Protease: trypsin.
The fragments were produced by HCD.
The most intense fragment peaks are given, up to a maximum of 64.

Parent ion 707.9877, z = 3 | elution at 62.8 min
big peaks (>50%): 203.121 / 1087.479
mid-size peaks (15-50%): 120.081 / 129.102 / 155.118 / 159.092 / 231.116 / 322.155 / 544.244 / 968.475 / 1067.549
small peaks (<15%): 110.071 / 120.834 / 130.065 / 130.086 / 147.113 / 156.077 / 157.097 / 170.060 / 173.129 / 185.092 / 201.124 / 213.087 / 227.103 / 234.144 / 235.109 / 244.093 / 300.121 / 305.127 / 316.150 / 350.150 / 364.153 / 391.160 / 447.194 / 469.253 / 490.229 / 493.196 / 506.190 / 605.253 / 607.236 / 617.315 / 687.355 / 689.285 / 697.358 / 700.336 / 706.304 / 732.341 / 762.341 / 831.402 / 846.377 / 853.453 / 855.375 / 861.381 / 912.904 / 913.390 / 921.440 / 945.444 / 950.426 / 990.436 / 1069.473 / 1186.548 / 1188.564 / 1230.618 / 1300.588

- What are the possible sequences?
  1) VMVTDFENVPEEDGTRFH | firm

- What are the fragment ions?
  110.071 -> H immonium, 120.081 -> F immonium, 156.077 -> y1, 173.129 -> int. VT-28, 201.124 -> int. VT, 203.121 -> a2, 227.103 -> int. PE, 231.116 -> b2, 244.093 -> int. EN, 316.150 -> int. VTD, 364.153 -> int. TDF, 391.160 -> int. FEN, 447.194 -> int. MVTD, 490.229 -> int. FENV, 493.196 -> int. TDFE, 506.190 -> int. DFEN, 544.244 -> y9^2, 617.315 -> y5, 732.341 -> y6, 861.381 -> y7, 990.436 -> y8, 1069.473 -> y9-18, 1087.479 -> y9, 1186.548 -> y10, 1300.588 -> y11

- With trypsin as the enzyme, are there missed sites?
  Yes, 1; the enzyme did not cut after R16.